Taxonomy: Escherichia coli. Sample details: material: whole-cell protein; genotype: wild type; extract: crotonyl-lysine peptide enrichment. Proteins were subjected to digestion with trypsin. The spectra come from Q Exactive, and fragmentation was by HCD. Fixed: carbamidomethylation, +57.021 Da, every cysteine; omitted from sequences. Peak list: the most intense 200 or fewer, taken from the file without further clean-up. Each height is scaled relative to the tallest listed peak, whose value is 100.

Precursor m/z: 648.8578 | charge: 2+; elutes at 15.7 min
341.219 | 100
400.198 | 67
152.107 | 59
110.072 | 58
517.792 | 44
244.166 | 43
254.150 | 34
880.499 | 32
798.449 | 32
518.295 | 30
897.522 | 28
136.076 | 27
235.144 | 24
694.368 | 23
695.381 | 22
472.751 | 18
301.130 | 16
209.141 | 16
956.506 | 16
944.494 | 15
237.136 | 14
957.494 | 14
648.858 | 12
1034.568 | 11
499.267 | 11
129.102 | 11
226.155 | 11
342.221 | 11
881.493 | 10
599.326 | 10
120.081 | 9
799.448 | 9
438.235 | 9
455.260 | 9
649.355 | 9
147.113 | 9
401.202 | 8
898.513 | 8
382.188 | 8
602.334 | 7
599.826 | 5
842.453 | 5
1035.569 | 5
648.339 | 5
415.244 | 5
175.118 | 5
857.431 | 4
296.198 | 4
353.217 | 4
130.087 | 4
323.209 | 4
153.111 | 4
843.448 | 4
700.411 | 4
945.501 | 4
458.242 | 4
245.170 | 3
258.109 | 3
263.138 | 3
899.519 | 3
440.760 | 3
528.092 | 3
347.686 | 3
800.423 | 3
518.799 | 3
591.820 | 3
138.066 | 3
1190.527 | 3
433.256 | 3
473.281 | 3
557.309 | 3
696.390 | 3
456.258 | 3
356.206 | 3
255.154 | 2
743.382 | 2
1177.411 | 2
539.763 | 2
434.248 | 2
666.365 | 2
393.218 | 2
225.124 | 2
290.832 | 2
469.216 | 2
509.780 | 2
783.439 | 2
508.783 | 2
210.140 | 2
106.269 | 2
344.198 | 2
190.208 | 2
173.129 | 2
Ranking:
* VYHVK(+68.03)FNPPK - 0.99
Mods: crotonylation on K5
Calculated mass: 1295.7026 Da
Precursor error: -1.2 ppm
Share of listed intensity explained: 73%
Backbone bonds with an ion: 9 of 9
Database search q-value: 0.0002
From protein: Adenylate kinase (adk, P69442)
Protein's organism: Escherichia coli
Order not fixed by the main ion series: none
Peak identities: y1 +K 147.113; y2 +P 244.166; y3 +P 341.219; y4 +N 455.260; y5 +F 602.334; y6 +K(+68.03) 798.449; y7 +V 897.522; y8 +H 1034.568; y8^2+ 517.792; y9^2+ +Y 599.326; b2 +VY 263.138; b3 +H 400.198; b4 +V 499.267; b5 +K(+68.03) 695.381; b6 +F 842.453; b7 +N 956.506; y1-18 129.102; y1-17 130.087; y2-18 226.155; y3-18 323.209; y4-17 438.235; y7-17 880.499; b3-18 382.188; a2 235.144; parent^2+ 648.858; int HV-28 209.141; int HV 237.136; int VK(+68.03) 296.198; int YH 301.130; int K(+68.03)F 344.198; int HVK(+68.03) 433.256; int K(+68.03)FN 458.242; int VK(+68.03)FN 557.309; immonium H 110.072; immonium F 120.081; immonium Y 136.076; y2 13C 245.170; y3 13C 342.221; b3 13C 401.202; y8^2+ 13C 518.295; y8^2+ 13C2 518.799; y9^2+ 13C 599.826; parent^2+ 13C 649.355; b5 13C 696.390; y6 13C 799.448; y8 13C 1035.569